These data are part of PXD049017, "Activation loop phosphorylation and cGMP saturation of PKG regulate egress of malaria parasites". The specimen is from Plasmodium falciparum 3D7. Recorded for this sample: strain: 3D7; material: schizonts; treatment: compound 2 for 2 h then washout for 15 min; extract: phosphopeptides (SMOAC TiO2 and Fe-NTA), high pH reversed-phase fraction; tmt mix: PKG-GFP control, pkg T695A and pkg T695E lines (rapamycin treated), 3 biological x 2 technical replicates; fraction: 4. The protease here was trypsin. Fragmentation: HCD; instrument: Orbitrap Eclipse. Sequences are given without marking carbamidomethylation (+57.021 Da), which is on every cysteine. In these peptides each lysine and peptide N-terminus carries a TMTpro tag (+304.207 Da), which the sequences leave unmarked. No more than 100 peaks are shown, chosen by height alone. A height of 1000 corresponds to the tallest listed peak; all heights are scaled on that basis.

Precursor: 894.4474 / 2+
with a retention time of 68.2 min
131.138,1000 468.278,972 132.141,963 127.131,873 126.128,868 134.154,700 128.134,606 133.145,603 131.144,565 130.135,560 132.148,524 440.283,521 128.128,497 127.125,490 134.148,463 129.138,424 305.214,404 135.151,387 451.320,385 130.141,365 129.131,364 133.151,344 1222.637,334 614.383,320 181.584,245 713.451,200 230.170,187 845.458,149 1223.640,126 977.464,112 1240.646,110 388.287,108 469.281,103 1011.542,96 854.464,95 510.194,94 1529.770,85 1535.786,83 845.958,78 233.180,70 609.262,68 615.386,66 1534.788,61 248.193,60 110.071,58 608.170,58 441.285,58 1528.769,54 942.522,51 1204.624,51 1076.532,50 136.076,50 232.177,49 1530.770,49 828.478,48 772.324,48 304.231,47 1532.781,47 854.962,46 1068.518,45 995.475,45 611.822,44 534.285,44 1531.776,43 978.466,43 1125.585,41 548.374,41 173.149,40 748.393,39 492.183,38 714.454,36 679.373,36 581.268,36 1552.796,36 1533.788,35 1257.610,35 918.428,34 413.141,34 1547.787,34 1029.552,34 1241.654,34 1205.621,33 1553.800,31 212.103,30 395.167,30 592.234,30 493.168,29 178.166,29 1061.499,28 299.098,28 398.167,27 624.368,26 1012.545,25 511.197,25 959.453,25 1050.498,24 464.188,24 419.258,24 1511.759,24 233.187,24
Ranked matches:
#1 YPNS[Phospho]NDVYK - 99%
Chemical formula: C65[13C]14H121N14[15N]4O26P | Calculated mass: 1786.8788 Da | Precursor mass error: +0.8 ppm | Matched intensity: 84% | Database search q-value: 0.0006 | Species: Plasmodium falciparum | Neutral mass: 1786.880 Da
Annotation: 126.128 [reporter] | 127.125 [reporter] | 127.131 [reporter] | 128.128 [reporter] | 128.134 [reporter] | 129.131 [reporter] | 129.138 [reporter] | 130.135 [reporter] | 130.141 [reporter] | 131.138 [reporter] | 131.144 [reporter] | 132.141 [reporter] | 132.148 [reporter] | 133.145 [reporter] | 133.151 [reporter] | 134.148 [reporter] | 134.154 [reporter] | 135.151 [reporter] | 136.076 [imm Y] | 212.103 [int(PN)] | 305.214 [cleaved tag] | 440.283 [a1] | 441.285 [a1 isotope] | 451.320 [y1] | 468.278 [b1] | 469.281 [b1 isotope] | 608.170 [int(PNS[Phospho]ND)] | 611.822 [y8-98^2] | 614.383 [y2] | 615.386 [y2 isotope] | 679.373 [b3] | 713.451 [y3] | 714.454 [y3 isotope] | 748.393 [b4-98] | 828.478 [y4] | 845.458 [precursor-98^2] | 845.958 [precursor-98^2 isotope] | 942.522 [y5] | 977.464 [b6-98] | 978.466 [b6-98 isotope] | 1011.542 [y6-98] | 1012.545 [y6-98 isotope] | 1076.532 [b7-98] | 1125.585 [y7-98] | 1222.637 [y8-98] | 1223.640 [y8-98 isotope]